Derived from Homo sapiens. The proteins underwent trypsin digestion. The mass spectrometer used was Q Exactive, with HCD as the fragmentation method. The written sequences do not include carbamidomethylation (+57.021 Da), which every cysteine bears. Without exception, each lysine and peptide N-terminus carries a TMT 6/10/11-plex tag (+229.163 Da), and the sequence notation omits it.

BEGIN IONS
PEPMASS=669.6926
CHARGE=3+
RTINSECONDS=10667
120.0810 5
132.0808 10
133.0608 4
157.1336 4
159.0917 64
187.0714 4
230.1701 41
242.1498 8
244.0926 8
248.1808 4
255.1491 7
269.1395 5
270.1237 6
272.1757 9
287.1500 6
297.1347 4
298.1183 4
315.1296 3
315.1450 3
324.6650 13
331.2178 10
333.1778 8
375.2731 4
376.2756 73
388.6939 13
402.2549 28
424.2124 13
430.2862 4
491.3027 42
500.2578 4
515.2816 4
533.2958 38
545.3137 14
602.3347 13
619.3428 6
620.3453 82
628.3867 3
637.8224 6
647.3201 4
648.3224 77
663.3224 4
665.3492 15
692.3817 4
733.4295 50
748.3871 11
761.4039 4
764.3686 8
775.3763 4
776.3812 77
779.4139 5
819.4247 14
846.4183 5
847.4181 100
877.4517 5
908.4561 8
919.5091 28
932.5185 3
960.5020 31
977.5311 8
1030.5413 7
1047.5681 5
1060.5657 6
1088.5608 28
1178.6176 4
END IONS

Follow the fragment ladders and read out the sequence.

A precursor at m/z 669.6926 with charge 3+ means a neutral mass of 2006.056 Da.

In the y series, reading runs from the C-terminus and begins at water plus a proton (19.018):
y1 376.2756: +357.2578 = K(+229.16)
y2 491.3027: +115.0271 = D
y3 620.3453: +129.0426 = E
y4 733.4295: +113.0842 = L/I
y5 919.5091: +186.0796 = W
y6 1047.5681: +128.0590 = Q
How far from the last y ion to MH+? 959.50 = a gap of unknown composition

b ions: N-terminus first, starting mass one proton (1.007):
b1 331.2178: +330.2105 = T with the terminal +229.16
b2 402.2549: +71.0371 = A
b3 533.2958: +131.0409 = M
b4 648.3224: +115.0266 = D
b5 776.3812: +128.0588 = Q
b6 847.4181: +71.0369 = A
b7 960.5020: +113.0839 = L/I
b8 1088.5608: +128.0588 = Q

The matching peptide is TAMDQALQWLEDK; 2006.055 Da is its calculated mass. The ladders do not distinguish L from I.

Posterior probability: 99%
Fragment annotation: [(159.0917, "imm(W)"), (230.1701, "whole tag"), (242.1498, "int(LQ)"), (244.0926, "int(DQ)"), (287.1500, "int(QW-28)"), (315.1296, "int(DQA)"), (315.1450, "int(QW)"), (331.2178, "b1"), (376.2756, "y1"), (402.2549, "b2"), (491.3027, "y2"), (515.2816, "b3-18"), (533.2958, "b3"), (602.3347, "y3-18"), (620.3453, "y3"), (648.3224, "b4"), (733.4295, "y4"), (748.3871, "a5"), (776.3812, "b5"), (819.4247, "a6"), (847.4181, "b6"), (919.5091, "y5"), (960.5020, "b7"), (1030.5413, "y6-17"), (1047.5681, "y6"), (1060.5657, "a8"), (1088.5608, "b8")]